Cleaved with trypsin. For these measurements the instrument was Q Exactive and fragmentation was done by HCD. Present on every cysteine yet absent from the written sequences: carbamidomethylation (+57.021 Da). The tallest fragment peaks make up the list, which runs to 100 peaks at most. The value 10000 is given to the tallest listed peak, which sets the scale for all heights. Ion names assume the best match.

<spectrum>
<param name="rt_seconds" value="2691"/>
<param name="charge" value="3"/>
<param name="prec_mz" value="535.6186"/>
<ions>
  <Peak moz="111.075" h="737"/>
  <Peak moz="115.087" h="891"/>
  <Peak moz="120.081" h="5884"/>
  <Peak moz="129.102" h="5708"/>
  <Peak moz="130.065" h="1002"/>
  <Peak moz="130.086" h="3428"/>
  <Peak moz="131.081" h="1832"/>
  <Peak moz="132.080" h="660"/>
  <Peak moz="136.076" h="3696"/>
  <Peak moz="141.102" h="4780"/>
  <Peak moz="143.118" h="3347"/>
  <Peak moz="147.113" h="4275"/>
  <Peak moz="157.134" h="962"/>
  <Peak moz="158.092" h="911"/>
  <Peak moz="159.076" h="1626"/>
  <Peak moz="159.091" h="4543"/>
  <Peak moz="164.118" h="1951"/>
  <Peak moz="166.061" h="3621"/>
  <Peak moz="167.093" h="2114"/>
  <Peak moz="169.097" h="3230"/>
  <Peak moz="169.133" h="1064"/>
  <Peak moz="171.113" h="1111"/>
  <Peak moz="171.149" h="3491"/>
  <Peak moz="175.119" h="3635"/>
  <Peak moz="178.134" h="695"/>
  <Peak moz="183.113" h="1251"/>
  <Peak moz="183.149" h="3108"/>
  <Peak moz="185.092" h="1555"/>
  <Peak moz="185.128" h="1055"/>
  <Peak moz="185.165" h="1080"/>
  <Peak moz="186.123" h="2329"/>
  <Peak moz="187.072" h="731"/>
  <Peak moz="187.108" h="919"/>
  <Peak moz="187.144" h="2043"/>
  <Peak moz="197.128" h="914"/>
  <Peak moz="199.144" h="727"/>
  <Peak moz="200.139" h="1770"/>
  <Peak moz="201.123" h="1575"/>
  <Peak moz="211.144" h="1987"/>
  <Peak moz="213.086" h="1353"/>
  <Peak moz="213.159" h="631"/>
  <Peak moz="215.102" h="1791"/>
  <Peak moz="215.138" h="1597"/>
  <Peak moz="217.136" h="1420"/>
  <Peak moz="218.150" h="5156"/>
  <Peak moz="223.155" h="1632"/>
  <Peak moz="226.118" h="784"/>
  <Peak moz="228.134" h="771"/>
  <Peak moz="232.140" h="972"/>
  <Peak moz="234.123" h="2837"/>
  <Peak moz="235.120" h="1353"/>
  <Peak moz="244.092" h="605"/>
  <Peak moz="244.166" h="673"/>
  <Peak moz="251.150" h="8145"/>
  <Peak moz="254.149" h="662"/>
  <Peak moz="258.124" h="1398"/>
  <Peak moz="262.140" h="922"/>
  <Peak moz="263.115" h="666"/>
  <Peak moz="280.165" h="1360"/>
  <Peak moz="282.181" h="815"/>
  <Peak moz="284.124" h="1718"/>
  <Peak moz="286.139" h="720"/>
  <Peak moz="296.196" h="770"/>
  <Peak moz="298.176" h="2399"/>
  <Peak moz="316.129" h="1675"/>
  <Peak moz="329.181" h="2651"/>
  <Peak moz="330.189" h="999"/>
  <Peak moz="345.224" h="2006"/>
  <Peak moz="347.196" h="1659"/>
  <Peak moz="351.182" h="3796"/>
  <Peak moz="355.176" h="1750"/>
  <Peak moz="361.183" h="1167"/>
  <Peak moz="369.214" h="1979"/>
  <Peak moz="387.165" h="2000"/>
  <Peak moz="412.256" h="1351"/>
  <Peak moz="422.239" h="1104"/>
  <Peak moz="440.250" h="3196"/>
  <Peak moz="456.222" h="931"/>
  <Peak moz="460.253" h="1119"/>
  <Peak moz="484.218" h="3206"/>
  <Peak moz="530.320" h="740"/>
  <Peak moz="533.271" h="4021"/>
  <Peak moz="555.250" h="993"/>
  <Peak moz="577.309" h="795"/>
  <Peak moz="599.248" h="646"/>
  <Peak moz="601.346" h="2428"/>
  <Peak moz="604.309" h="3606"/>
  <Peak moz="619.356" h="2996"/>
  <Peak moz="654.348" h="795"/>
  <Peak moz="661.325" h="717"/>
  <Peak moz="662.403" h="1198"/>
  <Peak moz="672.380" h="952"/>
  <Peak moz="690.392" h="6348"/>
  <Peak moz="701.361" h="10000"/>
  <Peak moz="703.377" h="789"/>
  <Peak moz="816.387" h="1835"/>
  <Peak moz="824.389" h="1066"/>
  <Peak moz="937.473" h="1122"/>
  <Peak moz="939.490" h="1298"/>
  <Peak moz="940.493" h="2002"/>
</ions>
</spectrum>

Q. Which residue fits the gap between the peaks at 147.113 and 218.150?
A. The difference is 71.037, which corresponds to alanine (A), residue mass 71.037.

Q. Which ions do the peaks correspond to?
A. 147.113 y1, 218.150 y2, 347.196 y3, 533.271 y4, 604.309 y5, 701.361 y6, 351.182 y6(2+), 816.387 y7, 251.150 b2, 619.356 b6, 690.392 b7, 129.102 y1-18, 130.086 y1-17, 200.139 y2-18, 201.123 y2-17, 329.181 y3-18, 330.189 b3-18, 601.346 b6-18, 672.380 b7-18, 223.155 a2, 280.165 internal-PLS-18, 284.124 internal-DPA, 286.139 internal-AVD, 298.176 internal-PLS, 355.176 internal-PAW, 369.214 internal-PLSA, 387.165 internal-AWE, 440.250 internal-PLSAA, 484.218 internal-PAWE, 159.091 W immonium

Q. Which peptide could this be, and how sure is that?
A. IHPLSAAVDPAWEAK
Confidence: 0.99

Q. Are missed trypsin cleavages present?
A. No.